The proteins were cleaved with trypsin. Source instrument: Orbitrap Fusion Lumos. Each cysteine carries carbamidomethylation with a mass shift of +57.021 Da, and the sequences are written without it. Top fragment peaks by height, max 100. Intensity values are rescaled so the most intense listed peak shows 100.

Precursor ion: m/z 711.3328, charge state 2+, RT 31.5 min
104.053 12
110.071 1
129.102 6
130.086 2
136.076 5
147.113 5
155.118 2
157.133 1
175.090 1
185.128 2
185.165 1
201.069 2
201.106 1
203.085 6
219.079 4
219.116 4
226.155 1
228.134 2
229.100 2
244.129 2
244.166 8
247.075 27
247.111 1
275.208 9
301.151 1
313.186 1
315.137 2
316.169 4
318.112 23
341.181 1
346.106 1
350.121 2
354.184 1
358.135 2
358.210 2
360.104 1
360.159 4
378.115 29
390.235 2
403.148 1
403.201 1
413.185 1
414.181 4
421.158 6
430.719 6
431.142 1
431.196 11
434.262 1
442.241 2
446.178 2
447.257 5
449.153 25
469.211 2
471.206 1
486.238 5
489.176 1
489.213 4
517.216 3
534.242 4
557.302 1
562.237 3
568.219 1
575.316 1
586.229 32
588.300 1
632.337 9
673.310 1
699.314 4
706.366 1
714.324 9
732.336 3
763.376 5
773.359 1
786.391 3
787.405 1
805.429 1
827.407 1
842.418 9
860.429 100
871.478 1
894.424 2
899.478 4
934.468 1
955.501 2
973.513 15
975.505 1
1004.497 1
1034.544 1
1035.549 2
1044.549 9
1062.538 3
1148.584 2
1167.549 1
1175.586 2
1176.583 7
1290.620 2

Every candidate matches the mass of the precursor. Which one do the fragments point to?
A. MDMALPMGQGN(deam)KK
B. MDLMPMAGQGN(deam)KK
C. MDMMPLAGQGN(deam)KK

A, peptide MDMALPMGQGN(deam)KK.

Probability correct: 98%
Peak annotations: 104.05: imm. M, 129.10: y1-18, 130.09: y1-17, 147.11: y1, 157.13: int(AL-28), 175.09: int(MA-28), 185.13: int(AL), 201.11: int(PM-28), 203.09: int(MA), 219.08: a2, 229.10: int(PM), 244.13: int(N(deam)K), 247.08: b2, 275.21: y2, 301.15: int(GN(deam)K), 316.17: int(MAL), 318.11: int(DMA), 350.12: a3, 358.14: int(GQGN(deam)), 360.10: b3-18, 378.12: b3, 390.24: y3, 414.18: int(PMGQ), 421.16: a4, 430.72: y8(2+), 431.14: b4-18, 431.20: int(DMAL), 447.26: y4, 449.15: b4, 471.21: int(PMGQG), 534.24: a5, 562.24: b5, 575.32: y5, 586.23: int(PMGQGN(deam)), 588.30: y11(2+), 632.34: y6, 763.38: y7, 860.43: y8, 973.51: y9, 1044.55: y10, 1175.59: y11, 1290.62: y12